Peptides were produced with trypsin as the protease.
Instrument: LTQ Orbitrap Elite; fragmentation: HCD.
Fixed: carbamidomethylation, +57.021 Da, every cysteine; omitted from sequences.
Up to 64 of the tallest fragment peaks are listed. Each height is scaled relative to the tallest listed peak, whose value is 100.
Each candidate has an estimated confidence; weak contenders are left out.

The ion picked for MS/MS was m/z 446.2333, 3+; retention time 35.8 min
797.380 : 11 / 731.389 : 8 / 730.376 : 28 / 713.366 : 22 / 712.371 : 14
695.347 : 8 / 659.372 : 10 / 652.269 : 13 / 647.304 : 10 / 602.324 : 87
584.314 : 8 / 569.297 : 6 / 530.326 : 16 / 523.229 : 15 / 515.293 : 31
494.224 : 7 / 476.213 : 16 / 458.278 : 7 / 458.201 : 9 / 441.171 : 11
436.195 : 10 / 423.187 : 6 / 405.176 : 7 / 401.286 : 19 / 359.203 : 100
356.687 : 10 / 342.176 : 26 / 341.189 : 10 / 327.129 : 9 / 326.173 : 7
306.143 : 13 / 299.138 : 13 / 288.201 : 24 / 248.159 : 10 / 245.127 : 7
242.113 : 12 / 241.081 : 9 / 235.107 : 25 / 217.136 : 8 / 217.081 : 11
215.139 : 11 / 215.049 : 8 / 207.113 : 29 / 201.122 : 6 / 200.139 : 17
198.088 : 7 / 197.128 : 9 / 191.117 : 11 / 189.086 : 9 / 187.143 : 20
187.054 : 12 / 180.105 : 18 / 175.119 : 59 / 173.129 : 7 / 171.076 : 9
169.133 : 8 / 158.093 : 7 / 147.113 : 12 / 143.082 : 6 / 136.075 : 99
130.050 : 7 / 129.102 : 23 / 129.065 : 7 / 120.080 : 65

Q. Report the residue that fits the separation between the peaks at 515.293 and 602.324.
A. The observed gap, 87.031, agrees with the residue mass of serine (S), 87.032.

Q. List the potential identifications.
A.
1) YAASTLQSGVPSR	0.99

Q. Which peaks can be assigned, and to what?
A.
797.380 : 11 n/a / 731.389 : 8 n/a / 730.376 : 28 n/a / 713.366 : 22 n/a / 712.371 : 14 y7-H2O
695.347 : 8 n/a / 659.372 : 10 n/a / 652.269 : 13 n/a / 647.304 : 10 n/a / 602.324 : 87 y6
584.314 : 8 y6-H2O / 569.297 : 6 n/a / 530.326 : 16 n/a / 523.229 : 15 n/a / 515.293 : 31 y5
494.224 : 7 b5 / 476.213 : 16 b5-H2O / 458.278 : 7 n/a / 458.201 : 9 n/a / 441.171 : 11 n/a
436.195 : 10 n/a / 423.187 : 6 n/a / 405.176 : 7 n/a / 401.286 : 19 n/a / 359.203 : 100 y3
356.687 : 10 y7-H2O^2+ / 342.176 : 26 y3-NH3 / 341.189 : 10 y3-H2O / 327.129 : 9 n/a / 326.173 : 7 n/a
306.143 : 13 b3 / 299.138 : 13 n/a / 288.201 : 24 n/a / 248.159 : 10 n/a / 245.127 : 7 y2-NH3
242.113 : 12 n/a / 241.081 : 9 n/a / 235.107 : 25 b2 / 217.136 : 8 n/a / 217.081 : 11 n/a
215.139 : 11 int TL / 215.049 : 8 n/a / 207.113 : 29 a2 / 201.122 : 6 n/a / 200.139 : 17 n/a
198.088 : 7 n/a / 197.128 : 9 int VP / 191.117 : 11 n/a / 189.086 : 9 int ST / 187.143 : 20 int TL-CO
187.054 : 12 n/a / 180.105 : 18 y3^2+ / 175.119 : 59 y1 / 173.129 : 7 n/a / 171.076 : 9 int ST-H2O
169.133 : 8 int VP-CO / 158.093 : 7 y1-NH3 / 147.113 : 12 n/a / 143.082 : 6 int AA / 136.075 : 99 immonium Y
130.050 : 7 n/a / 129.102 : 23 n/a / 129.065 : 7 n/a / 120.080 : 65 n/a

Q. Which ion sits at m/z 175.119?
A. m/z: 175.119 | Ion: y1 | Description: the last residue (R), charge 1+

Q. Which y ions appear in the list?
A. y1, y3, y5 and y6.

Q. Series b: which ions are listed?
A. b2, b3 and b5.